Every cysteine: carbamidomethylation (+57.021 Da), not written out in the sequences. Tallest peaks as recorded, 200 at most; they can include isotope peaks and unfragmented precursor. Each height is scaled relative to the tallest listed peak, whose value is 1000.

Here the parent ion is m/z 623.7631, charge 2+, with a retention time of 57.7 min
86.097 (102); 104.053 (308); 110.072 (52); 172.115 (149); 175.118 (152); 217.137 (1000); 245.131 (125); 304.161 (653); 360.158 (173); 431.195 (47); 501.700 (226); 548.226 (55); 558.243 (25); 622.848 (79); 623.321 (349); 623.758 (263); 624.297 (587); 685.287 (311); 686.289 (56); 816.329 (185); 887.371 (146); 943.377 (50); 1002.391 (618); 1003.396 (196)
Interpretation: MIDAMHEDER
Probability: 99%
PTMs: none; Mass error: -0.1 ppm; Bond coverage: 8 of 9; Observed mass: 1245.512 Da
Annotation: 175.118 (y1); 304.161 (y2); 548.226 (y4); 685.287 (y5); 816.329 (y6); 887.371 (y7); 1002.391 (y8); 501.700 (y8++); 558.243 (y9++); 245.131 (b2); 360.158 (b3); 431.195 (b4); 217.137 (a2); 623.758 (p++); 86.097 (L/I immonium); 104.053 (M immonium); 110.072 (H immonium); 686.289 (y5 iso1); 1003.396 (y8 iso1)

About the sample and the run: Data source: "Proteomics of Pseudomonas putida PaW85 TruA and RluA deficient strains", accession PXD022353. Sampled organism(s): Pseudomonas putida KT2440. Sample details: strain: PaW85 (KT2440 isogenic); material: whole cells; genotype: truA deletion; medium: M9 glucose + casamino acids; time: mid-log phase. The sample was digested using trypsin. Measured on LTQ Orbitrap XL.